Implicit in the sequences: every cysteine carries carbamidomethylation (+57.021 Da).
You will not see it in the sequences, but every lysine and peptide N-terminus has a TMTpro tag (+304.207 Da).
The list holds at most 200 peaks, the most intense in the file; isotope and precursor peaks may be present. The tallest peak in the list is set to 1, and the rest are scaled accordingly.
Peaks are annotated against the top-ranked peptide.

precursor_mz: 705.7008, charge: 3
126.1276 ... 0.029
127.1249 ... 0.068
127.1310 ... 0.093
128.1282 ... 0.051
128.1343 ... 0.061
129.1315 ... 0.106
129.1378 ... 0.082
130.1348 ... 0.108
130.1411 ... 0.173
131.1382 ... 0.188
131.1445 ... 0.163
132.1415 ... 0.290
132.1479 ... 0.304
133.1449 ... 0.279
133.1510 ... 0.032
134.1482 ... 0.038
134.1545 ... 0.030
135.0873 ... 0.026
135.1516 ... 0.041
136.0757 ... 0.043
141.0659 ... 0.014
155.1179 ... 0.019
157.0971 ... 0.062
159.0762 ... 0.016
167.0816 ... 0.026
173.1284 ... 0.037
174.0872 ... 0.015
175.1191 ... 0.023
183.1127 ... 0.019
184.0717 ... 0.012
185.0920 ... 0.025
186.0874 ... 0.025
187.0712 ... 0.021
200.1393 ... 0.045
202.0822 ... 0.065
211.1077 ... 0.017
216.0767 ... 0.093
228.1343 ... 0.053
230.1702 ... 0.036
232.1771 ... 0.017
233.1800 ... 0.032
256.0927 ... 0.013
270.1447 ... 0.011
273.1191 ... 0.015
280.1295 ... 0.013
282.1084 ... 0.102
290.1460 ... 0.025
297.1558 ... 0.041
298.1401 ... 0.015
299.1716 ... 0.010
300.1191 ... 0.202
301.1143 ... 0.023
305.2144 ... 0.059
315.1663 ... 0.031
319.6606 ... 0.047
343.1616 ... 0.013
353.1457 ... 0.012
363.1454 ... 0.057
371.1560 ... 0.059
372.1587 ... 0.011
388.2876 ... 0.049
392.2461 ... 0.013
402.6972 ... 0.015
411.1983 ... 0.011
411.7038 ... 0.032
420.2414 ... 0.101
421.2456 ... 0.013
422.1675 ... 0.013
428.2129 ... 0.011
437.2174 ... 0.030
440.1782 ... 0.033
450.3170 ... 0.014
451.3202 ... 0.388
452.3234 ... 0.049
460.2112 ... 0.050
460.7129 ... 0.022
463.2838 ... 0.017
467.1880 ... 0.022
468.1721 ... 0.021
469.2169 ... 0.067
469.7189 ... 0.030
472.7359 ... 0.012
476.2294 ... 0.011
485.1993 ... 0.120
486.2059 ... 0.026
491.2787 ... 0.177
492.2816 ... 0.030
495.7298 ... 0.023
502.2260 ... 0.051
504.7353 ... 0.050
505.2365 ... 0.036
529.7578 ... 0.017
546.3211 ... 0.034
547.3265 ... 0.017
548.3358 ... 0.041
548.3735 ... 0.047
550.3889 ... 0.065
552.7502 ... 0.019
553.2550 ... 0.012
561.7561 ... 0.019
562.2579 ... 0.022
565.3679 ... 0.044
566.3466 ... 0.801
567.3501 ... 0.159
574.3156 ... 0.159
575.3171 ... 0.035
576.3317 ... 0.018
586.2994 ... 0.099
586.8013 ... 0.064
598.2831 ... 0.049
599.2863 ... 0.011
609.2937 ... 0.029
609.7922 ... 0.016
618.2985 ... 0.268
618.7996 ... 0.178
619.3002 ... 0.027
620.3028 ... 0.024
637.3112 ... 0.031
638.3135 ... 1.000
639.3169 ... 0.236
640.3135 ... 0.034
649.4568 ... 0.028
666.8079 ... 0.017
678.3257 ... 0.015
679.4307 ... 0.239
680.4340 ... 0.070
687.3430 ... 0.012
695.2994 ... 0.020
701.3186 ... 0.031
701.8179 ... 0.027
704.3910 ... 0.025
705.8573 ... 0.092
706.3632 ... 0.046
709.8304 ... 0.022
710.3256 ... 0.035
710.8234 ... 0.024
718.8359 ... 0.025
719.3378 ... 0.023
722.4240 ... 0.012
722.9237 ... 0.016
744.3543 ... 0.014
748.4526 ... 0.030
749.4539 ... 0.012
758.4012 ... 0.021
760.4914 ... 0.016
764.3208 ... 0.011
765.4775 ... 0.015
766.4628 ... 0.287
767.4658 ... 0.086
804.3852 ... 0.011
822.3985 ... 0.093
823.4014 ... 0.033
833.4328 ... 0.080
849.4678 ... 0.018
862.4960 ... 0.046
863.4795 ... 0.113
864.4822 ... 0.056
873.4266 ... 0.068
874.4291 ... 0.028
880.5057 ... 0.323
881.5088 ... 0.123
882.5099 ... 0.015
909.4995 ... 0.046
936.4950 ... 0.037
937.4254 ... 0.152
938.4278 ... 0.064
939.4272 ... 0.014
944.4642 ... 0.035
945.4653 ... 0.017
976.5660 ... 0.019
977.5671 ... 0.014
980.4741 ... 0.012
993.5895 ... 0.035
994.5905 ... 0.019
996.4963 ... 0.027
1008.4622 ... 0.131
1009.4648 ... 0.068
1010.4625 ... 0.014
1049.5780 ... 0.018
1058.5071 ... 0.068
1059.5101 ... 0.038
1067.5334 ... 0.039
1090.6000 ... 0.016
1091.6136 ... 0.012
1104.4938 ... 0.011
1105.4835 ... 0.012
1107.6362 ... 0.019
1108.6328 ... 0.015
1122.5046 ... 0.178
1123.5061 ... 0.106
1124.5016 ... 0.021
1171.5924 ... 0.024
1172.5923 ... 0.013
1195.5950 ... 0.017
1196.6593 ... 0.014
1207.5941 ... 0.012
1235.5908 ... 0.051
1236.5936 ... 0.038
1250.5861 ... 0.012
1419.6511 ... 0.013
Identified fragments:
126.13  reporter
127.12  reporter
127.13  reporter
128.13  reporter
128.13  reporter
129.13  reporter
129.14  reporter
130.13  reporter
130.14  reporter
131.14  reporter
131.14  reporter
132.14  reporter
132.15  reporter
133.14  reporter
133.15  reporter
134.15  reporter
134.15  reporter
135.15  reporter
157.10  int. PS-CO
159.08  int. DA-CO
167.08  int. PS-H2O
174.09  int. NS-CO
184.07  int. NS-H2O
185.09  int. PS
186.09  int. AN
187.07  int. DA
200.14  int. NL-CO
202.08  int. NS
228.13  int. NL
282.11  int. PSD-H2O
297.16  int. LNS-H2O
299.17  int. ANL
300.12  int. PSD
301.11  int. DAN
305.21  cleaved tag
315.17  int. LNS
371.16  int. PSDA
372.16  int. PSDA M+1
392.25  a1
420.24  b1
421.25  b1 M+1
451.32  y1
452.32  y1 M+1
463.28  a2
485.20  int. PSDAN
486.21  int. PSDAN M+1
491.28  b2
492.28  b2 M+1
548.34  y2-H2O
566.35  y2
567.35  y2 M+1
574.32  b3-CH4SO
575.32  b3-CH4SO M+1
598.28  int. PSDANL
599.29  int. PSDANL M+1
638.31  b3
639.32  b3 M+1
679.43  y3
680.43  y3 M+1
748.45  y4-H2O
749.45  y4-H2O M+1
758.40  b5-CH4SO
766.46  y4
767.47  y4 M+1
804.39  b5-H2O
822.40  b5
823.40  b5 M+1
862.50  y5-H2O
863.48  y5-NH3
864.48  y5-NH3 M+1
873.43  b6-CH4SO
874.43  b6-CH4SO M+1
880.51  y5
881.51  y5 M+1
882.51  y5 M+2
937.43  b6
938.43  b6 M+1
939.43  b6 M+2
944.46  b7-CH4SO
945.47  b7-CH4SO M+1
976.57  y6-NH3
977.57  y6-NH3 M+1
980.47  a7
993.59  y6
994.59  y6 M+1
1008.46  b7
1009.46  b7 M+1
1010.46  b7 M+2
1058.51  b8-CH4SO
1059.51  b8-CH4SO M+1
1090.60  y7-NH3
1104.49  b8-H2O
1105.48  b8-NH3
1107.64  y7
1108.63  y7 M+1
1122.50  b8
1123.51  b8 M+1
1124.50  b8 M+2
1171.59  b9-CH4SO
1172.59  b9-CH4SO M+1
1207.59  a9
1235.59  b9
1236.59  b9 M+1
Possible sequences:
- DAM(+15.99)PSDANLNSIN(+0.98)K (prob. 99%)
Mods: oxidation on M3 and deamidation on N13; Elemental formula: C76[13C]14H149N19[15N]4O32S; Calculated mass: 2114.0811 Da; Precursor mass error: -0.2 ppm; Explained intensity: 75%; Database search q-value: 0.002; Neutral mass: 2114.081 Da; Order not fixed by the main ion series: P4-S5

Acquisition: Sample: Mus musculus. Recorded for this sample: extract: streptavidin-enriched biotinylated proteins; fraction: fraction 4. The sample was digested using trypsin. How were the ions fragmented? By HCD.